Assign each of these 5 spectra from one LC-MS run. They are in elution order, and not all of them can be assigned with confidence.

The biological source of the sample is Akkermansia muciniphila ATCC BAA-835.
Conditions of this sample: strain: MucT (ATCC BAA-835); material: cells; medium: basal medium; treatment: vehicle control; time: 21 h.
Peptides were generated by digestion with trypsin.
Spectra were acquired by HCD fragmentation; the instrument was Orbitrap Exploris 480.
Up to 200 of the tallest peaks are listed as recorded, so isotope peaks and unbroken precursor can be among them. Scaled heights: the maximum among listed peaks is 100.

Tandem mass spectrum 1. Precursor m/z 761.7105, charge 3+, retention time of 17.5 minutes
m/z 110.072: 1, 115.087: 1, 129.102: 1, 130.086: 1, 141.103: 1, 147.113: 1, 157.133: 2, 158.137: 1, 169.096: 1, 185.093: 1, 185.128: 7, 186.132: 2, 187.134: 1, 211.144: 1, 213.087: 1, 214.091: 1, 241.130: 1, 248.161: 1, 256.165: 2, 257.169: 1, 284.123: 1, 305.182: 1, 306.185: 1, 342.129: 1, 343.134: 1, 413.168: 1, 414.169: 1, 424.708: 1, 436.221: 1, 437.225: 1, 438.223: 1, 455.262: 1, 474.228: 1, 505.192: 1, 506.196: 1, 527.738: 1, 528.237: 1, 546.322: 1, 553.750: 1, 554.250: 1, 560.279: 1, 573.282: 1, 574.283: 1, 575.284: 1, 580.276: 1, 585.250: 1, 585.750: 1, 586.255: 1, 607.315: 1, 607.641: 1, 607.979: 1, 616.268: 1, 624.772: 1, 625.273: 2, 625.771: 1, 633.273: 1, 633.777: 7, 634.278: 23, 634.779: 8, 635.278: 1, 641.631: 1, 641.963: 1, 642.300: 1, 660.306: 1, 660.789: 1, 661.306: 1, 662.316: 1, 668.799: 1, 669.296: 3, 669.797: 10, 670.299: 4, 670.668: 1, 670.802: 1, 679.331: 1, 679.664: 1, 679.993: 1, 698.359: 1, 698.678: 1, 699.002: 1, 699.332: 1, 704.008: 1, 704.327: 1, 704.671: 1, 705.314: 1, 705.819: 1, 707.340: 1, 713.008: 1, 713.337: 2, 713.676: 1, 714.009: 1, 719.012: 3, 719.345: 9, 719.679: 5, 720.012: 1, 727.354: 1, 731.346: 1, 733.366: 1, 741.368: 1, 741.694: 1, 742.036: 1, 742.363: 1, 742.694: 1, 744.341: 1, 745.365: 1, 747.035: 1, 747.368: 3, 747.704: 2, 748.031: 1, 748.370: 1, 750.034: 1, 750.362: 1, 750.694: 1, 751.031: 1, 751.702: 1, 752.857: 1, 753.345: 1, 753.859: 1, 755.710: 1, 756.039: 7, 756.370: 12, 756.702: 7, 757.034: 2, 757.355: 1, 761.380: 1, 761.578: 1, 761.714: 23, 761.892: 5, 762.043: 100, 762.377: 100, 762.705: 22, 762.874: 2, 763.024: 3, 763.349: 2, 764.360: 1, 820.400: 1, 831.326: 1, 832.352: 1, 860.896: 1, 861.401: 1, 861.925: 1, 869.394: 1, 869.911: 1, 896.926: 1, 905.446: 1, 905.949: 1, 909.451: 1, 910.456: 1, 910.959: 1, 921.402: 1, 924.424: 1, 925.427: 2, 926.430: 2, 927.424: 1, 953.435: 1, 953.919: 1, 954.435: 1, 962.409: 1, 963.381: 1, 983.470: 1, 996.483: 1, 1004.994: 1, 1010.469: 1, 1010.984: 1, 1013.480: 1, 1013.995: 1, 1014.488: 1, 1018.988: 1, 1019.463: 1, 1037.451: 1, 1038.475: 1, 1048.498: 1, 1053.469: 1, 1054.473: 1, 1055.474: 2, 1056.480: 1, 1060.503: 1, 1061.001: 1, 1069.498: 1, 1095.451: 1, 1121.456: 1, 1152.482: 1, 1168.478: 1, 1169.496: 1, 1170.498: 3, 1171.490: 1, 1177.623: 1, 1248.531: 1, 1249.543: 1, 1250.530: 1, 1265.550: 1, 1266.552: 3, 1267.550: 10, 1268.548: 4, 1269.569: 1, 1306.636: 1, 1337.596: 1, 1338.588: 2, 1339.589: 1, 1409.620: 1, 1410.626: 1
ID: TRSEMSREEQARFEANLTK
How sure: very likely
Lower-ranked matches: none in contention
Mass error: +1.0 ppm; Bond coverage: 8 of 18; Protein match: ATP synthase epsilon chain (atpC, B2UNX3); Location: 106-124; Taxon: Akkermansia muciniphila; Neutral mass: 2282.110 Da; Residues whose order the peaks leave open: T1-R2, S3-E4, M5-R7, Q10-R12, F13-E14, A15-L17
Annotation:
y1	147.11
y2	248.16
y5	546.32
y10	1177.62
y15^2+	905.45
y17^2+	1013.48
b4	474.23
b7^2+	424.71
b9^2+	553.75
b12^2+	731.35
b14^2+	869.39
y1-18	129.10
y1-17	130.09
y15-17^2+	896.93
b2-17	241.13
b14-17^2+	860.90
b16-17^2+	953.44
b18-17^2+	1060.50
precursor-18^3+	755.71
precursor-17^3+	756.04
b9^2+ 13C	554.25
precursor-17^3+ 13C	756.37
precursor-17^3+ 13C2	756.70
precursor-17^3+ 13C3	757.03
b18-17^2+ 13C	1061.00
Probably co-isolated: IAAPDEYTSHMGTK, 2+, precursor 760.86. Ions: b2 185.13, b3 256.17, y3 305.18, y4 436.22, y5 573.28, b8 861.40, y8 924.42, y9 1053.47, y11 1265.55

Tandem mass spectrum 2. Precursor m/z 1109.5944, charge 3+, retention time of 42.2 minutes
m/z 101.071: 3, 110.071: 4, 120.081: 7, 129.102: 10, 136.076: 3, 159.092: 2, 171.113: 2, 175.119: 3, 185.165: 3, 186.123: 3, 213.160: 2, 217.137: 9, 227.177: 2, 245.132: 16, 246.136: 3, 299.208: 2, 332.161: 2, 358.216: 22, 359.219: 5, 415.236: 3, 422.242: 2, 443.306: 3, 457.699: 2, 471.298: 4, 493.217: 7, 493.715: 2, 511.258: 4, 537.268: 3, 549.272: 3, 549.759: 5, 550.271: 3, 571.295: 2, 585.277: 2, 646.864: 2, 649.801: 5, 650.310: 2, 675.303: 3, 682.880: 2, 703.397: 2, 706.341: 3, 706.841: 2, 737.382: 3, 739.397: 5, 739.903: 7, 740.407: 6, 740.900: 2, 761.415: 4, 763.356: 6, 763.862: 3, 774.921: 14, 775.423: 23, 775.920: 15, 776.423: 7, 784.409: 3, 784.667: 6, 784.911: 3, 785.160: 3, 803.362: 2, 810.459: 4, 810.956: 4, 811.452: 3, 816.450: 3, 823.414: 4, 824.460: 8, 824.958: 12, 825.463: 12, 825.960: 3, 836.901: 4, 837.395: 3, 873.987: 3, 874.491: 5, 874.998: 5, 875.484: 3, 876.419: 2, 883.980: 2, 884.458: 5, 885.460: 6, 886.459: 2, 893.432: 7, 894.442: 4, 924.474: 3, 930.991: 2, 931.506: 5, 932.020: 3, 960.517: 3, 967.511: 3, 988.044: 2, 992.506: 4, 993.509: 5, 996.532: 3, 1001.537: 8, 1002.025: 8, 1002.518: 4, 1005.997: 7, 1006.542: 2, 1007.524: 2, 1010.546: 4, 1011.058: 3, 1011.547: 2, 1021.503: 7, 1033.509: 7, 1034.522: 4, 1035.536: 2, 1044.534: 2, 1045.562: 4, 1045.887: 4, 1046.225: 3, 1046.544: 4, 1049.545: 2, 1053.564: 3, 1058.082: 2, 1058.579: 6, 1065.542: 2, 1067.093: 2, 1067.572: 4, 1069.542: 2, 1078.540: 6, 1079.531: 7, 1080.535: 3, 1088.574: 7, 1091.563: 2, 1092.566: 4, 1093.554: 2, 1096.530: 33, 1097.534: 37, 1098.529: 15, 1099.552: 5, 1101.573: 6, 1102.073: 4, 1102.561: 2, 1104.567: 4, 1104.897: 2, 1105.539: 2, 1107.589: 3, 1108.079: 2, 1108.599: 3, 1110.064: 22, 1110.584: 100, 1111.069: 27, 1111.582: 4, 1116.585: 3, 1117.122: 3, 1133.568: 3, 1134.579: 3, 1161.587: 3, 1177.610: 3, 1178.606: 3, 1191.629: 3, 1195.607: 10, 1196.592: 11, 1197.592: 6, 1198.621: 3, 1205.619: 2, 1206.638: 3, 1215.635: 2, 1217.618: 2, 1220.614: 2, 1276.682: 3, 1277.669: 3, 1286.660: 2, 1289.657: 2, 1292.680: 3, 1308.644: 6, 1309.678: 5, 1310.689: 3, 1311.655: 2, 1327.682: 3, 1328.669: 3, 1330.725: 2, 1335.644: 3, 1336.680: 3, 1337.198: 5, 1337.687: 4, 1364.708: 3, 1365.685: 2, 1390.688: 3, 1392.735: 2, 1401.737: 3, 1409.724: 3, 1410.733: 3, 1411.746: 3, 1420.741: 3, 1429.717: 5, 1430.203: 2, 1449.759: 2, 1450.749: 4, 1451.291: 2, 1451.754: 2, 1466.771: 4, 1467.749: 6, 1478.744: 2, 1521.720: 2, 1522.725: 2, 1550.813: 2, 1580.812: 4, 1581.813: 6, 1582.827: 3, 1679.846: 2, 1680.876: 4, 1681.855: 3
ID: MLLIGKPAPHFSANAVVNGTIVPDFSLDQFK
How sure: very likely
Lower-ranked matches: none in contention
Mass error: +2.4 ppm; Bond coverage: 16 of 30; Protein match: Alkyl hydroperoxide reductase/ Thiol specific antioxidant/ Mal allergen (Amuc_1321, B2UKM2); Location: 1-31; Taxon: Akkermansia muciniphila; Neutral mass: 3325.761 Da; Residues whose order the peaks leave open: M1-L2, G5-S12, A13-N14, T20-I21, P23-D24, S26-L27, Q29-K31
Annotation:
y3	422.24
y4	537.27
y6	737.38
y7	884.46
y9	1096.53
y10	1195.61
y12	1409.72
y13	1466.77
y14	1580.81
y15	1679.85
b2	245.13
b3	358.22
b4	471.30
b12^2+	646.86
b14^2+	739.40
b15^2+	774.92
b16^2+	824.46
b17^2+	873.99
y1-18	129.10
y9-18	1078.54
y10-18	1177.61
y25-17^2+	1327.68
b20-17^2+	1001.54
b21-17^2+	1058.08
b22-17^2+	1107.59
b26-17^2+	1330.73
b30-18^2+	1581.81
a2	217.14
a4	443.31
internal IGK	299.21
internal PDFSLD	675.30
immonium Q	101.07
immonium H	110.07
immonium F	120.08
b2 13C	246.14
b3 13C	359.22
b14^2+ 13C	739.90
b14^2+ 13C2	740.41
b15^2+ 13C	775.42
b15^2+ 13C2	775.92
b15^2+ 13C3	776.42
b16^2+ 13C	824.96
b16^2+ 13C2	825.46
b16^2+ 13C3	825.96
b17^2+ 13C	874.49
b17^2+ 13C2	875.00
y9 13C	1097.53
y9 13C2	1098.53
y10-18 13C	1178.61
y12 13C	1410.73
y12 13C2	1411.75

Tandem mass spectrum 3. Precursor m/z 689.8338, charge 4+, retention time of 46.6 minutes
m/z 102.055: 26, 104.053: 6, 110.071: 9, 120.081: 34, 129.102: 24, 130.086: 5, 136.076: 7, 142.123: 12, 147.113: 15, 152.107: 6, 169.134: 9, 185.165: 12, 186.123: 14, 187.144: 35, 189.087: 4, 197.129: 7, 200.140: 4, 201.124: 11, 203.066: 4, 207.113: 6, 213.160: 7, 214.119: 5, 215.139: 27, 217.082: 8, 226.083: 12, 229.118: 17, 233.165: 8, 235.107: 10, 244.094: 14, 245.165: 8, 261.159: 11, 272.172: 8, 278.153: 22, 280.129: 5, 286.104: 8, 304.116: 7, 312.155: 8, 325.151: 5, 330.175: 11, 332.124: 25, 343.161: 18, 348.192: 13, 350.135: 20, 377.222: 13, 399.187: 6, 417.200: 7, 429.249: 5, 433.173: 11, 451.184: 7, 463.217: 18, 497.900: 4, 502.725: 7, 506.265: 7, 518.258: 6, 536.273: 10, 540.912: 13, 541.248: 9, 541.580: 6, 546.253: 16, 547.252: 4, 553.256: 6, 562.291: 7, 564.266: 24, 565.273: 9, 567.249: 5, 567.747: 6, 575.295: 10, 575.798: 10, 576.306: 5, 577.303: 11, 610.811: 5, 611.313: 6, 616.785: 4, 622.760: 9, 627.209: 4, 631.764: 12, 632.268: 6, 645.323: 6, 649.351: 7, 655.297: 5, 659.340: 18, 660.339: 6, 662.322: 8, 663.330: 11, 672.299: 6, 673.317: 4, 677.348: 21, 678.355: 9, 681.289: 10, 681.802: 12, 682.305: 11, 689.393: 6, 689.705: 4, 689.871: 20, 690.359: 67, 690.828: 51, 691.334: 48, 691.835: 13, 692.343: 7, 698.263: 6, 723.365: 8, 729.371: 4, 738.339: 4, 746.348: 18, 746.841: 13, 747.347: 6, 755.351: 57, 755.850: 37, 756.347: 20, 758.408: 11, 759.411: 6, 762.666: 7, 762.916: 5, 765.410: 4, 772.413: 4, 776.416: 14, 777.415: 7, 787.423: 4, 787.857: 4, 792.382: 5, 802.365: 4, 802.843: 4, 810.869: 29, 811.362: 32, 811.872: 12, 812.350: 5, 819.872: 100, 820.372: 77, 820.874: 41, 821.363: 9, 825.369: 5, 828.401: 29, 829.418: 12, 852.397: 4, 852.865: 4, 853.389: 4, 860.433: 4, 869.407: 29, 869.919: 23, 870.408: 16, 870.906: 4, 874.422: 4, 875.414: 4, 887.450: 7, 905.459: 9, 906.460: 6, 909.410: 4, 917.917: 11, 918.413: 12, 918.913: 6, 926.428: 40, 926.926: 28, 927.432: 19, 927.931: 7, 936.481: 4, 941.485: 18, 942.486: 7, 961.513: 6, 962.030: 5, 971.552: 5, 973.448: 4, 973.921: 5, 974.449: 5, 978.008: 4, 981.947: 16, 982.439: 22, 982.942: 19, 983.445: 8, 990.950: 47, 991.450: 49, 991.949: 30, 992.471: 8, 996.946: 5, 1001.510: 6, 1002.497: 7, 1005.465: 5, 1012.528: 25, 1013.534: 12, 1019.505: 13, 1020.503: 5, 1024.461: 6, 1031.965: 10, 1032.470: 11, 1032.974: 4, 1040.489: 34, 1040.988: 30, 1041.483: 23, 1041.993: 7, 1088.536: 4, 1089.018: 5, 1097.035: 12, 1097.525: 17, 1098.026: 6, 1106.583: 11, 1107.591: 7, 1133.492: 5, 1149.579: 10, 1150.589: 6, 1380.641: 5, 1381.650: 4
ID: LTDSFLVENVEEGCAHAIHNAEVMK
How sure: toss-up
Lower-ranked matches: LTDSFLVENVEEGCAHALHNAEVMK (toss-up)
Mass alone cannot separate the I and L versions.
Neutral mass: 2755.306 Da
Annotation for the first candidate:
y1	147.11
y2	278.15
y3	377.22
y4	506.27
y5	577.30
y7	828.40
y8	941.49
y9	1012.53
y10	1149.58
y10^2+	575.30
y11^2+	610.81
y12^2+	662.32
y13	1380.64
y14^2+	755.35
y15^2+	819.87
y16^2+	869.41
y17^2+	926.43
y18^2+	990.95
y19^2+	1040.49
y20^2+	1097.04
b2	215.14
b4	417.20
b5	564.27
b6	677.35
b7	776.42
b8	905.46
b9	1019.51
y1-18	129.10
y1-17	130.09
y14-18^2+	746.35
y15-18^2+	810.87
y17-17^2+	917.92
y18-18^2+	981.95
y18-17^2+	982.44
y19-17^2+	1031.97
b2-18	197.13
b3-18	312.16
b4-18	399.19
b5-18	546.25
b6-18	659.34
b7-18	758.41
b8-18	887.45
a2	187.14
a5	536.27
internal LV-28	185.17
internal NV-28	186.12
internal TD-28	189.09
internal VE-28	201.12
internal DS	203.07
internal SF-28	207.11
internal LV	213.16
internal NV	214.12
internal TD	217.08
internal EN-18	226.08
internal VE	229.12
internal FL-28	233.17
internal SF	235.11
internal EN	244.09
internal FL	261.16
internal TDS-18	286.10
internal TDS	304.12
internal VEN-18	325.15
internal DSF-18	332.12
internal VEN	343.16
internal SFL	348.19
internal DSF	350.14
internal TDSF	451.18
internal DSFL	463.22
immonium E	102.06
immonium M	104.05
immonium H	110.07
immonium F	120.08
b5-18 13C	547.25
b5 13C	565.27
y10^2+ 13C	575.80
y11^2+ 13C	611.31
b6-18 13C	660.34
b6 13C	678.36
y14^2+ 13C	755.85
y14^2+ 13C2	756.35
b7-18 13C	759.41
b7 13C	777.42
y15^2+ 13C	820.37
y15^2+ 13C2	820.87
b8 13C	906.46
y17-17^2+ 13C	918.41
y17-17^2+ 13C2	918.91
y17^2+ 13C	926.93
y17^2+ 13C2	927.43
y17^2+ 13C3	927.93
y8 13C	942.49
y18-17^2+ 13C	982.94
y18-17^2+ 13C2	983.45
y18^2+ 13C	991.45
y18^2+ 13C2	991.95
y9 13C	1013.53
b9 13C	1020.50
y19-17^2+ 13C	1032.47
y19-17^2+ 13C2	1032.97
y19^2+ 13C	1040.99
y19^2+ 13C2	1041.48
y19^2+ 13C3	1041.99
y10 13C	1150.59
y13 13C	1381.65

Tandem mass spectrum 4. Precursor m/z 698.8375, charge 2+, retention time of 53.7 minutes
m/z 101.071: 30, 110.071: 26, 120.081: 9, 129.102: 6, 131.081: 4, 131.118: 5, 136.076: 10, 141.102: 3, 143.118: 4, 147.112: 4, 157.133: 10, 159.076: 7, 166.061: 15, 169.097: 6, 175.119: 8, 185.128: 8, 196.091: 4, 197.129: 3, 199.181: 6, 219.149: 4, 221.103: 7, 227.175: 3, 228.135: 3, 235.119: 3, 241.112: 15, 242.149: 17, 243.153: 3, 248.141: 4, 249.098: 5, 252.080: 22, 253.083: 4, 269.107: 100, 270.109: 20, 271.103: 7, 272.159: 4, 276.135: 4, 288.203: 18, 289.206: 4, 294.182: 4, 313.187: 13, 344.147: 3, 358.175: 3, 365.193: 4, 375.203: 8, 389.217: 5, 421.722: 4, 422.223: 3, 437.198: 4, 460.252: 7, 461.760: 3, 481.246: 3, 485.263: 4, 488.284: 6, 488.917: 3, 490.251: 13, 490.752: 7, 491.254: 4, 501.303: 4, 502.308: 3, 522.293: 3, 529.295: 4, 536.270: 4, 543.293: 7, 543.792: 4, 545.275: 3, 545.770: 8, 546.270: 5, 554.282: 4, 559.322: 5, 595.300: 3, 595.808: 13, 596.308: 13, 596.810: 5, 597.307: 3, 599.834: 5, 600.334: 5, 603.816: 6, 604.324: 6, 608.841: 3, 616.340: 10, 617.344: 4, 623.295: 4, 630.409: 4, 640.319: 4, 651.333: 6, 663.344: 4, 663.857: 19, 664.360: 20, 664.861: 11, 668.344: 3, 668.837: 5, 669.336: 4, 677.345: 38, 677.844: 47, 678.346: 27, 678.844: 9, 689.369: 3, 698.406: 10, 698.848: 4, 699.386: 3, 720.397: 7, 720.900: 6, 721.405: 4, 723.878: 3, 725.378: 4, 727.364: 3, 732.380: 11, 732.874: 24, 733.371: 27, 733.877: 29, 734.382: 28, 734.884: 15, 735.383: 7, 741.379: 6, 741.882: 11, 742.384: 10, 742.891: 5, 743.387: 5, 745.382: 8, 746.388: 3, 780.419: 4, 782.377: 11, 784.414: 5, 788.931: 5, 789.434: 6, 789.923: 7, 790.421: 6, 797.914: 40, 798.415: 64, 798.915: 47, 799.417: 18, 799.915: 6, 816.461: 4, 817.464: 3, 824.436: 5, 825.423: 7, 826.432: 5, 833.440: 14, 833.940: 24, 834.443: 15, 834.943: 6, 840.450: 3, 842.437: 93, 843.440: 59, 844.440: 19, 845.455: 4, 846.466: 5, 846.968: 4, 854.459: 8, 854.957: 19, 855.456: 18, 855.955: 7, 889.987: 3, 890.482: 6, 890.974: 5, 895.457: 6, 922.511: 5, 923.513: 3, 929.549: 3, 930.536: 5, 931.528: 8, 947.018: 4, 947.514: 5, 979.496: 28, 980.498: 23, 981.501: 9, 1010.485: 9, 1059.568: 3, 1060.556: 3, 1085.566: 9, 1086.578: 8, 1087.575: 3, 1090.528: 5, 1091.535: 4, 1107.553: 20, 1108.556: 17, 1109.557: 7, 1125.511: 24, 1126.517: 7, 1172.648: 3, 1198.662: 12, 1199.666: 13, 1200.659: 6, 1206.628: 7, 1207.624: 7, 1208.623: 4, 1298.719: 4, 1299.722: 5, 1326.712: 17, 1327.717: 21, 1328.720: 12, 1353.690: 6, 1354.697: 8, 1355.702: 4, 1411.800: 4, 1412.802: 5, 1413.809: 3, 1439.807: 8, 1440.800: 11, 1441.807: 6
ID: TGIDDLMEDLFK
How sure: very likely
Lower-ranked matches: none in contention
Mass error: +0.9 ppm; Bond coverage: 9 of 11; Protein match: Aminotransferase class I and II (Amuc_1487, B2UL36); Location: 15-26; Taxon: Akkermansia muciniphila; Neutral mass: 1395.660 Da; Residues whose order the peaks leave open: T1-G2, D9-L10
Annotation:
y1	147.11
y2	294.18
y4	522.29
y5	651.33
y6	782.38
y7	895.46
y8	1010.49
y9	1125.51
b2	159.08
b3	272.16
y1-18	129.10
a2	131.08
immonium F	120.08
y9 13C	1126.52
Probably co-isolated: MHPAVEQIRQYLQLIALQFVQHPEQAELR, 5+, precursor 697.98. Ions: y1 175.12, b2 269.11, y2 288.20, b4 437.20, y4 488.28, y5 616.34, y6 745.38, y7 842.44, y8 979.50, y9 1107.55, y10 1206.63, y11 1353.69

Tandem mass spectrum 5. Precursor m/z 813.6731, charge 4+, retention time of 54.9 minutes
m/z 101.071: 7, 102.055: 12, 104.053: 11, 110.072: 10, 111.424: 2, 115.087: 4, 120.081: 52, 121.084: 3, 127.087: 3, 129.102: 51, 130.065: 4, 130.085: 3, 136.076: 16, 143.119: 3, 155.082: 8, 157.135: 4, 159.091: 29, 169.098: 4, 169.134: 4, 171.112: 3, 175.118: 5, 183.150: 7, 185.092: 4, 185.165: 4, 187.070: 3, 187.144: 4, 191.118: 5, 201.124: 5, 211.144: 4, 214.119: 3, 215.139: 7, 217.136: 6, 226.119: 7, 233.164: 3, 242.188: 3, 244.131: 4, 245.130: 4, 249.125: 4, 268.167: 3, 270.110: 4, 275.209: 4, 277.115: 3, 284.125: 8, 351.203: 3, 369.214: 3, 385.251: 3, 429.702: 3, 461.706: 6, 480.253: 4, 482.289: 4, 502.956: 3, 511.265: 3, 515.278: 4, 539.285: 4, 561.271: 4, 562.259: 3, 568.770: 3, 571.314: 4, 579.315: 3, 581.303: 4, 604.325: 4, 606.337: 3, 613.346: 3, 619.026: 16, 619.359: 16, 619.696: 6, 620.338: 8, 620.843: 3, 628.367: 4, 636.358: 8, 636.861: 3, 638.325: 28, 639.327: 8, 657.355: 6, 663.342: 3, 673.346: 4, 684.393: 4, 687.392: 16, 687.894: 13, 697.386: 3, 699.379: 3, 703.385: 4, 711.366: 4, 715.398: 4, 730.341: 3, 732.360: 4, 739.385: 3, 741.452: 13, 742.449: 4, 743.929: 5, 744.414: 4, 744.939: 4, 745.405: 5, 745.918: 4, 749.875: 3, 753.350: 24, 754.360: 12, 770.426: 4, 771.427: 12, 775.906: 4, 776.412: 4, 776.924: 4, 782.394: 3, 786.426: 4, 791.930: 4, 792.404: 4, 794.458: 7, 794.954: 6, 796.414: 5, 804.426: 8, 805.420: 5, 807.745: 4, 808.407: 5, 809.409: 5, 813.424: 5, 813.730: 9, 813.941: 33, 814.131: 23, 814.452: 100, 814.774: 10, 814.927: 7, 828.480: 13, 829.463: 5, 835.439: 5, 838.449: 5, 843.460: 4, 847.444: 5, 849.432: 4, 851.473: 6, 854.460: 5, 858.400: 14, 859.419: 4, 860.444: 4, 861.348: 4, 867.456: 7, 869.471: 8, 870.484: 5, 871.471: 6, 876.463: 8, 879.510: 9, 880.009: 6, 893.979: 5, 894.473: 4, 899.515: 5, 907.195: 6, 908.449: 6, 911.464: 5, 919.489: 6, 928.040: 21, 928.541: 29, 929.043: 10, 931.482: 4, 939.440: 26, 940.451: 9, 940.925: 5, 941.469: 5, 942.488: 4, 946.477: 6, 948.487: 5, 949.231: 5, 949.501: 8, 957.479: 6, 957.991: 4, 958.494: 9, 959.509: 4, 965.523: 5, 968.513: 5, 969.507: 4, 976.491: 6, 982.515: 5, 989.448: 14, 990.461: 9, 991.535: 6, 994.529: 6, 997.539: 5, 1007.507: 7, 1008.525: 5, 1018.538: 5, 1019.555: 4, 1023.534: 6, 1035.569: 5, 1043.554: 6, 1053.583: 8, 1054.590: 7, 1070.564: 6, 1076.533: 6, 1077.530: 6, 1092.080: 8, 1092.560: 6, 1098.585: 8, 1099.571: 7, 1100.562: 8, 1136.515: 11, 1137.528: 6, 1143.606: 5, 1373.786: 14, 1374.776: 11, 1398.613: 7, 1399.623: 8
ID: TKGEVLISPQWVVVDKMMGTIWDGTFTGR
How sure: very likely
Lower-ranked matches: none in contention
Mass error: +3.5 ppm; Bond coverage: 16 of 28; Protein match: Uncharacterized protein (Amuc_1828, B2UN35); Location: 827-855; Taxon: Akkermansia muciniphila; Neutral mass: 3250.663 Da; Residues whose order the peaks leave open: T1-V5, P9-Q10, D15-T20, F26-T27
Annotation:
y1	175.12
y4	480.25
y5	581.30
y6	638.33
y7	753.35
y8	939.44
y15^2+	858.40
y17^2+	957.48
b5	515.28
b6	628.37
b7	741.45
b8	828.48
b10	1053.58
b11^2+	620.34
b20^2+	1100.56
b27^3+	1007.51
y8-17^2+	461.71
y10-17	1136.52
y10-17^2+	568.77
b10-18	1035.57
b20-17^2+	1092.08
precursor-17^4+	809.41
internal PQWV	511.27
immonium Q	101.07
immonium E	102.06
immonium M	104.05
immonium F	120.08
immonium W	159.09
immonium F 13C	121.08
b11^2+ 13C	620.84
y6 13C	639.33
b7 13C	742.45
y7 13C	754.36
y8 13C	940.45
b10 13C	1054.59
y10-17 13C	1137.53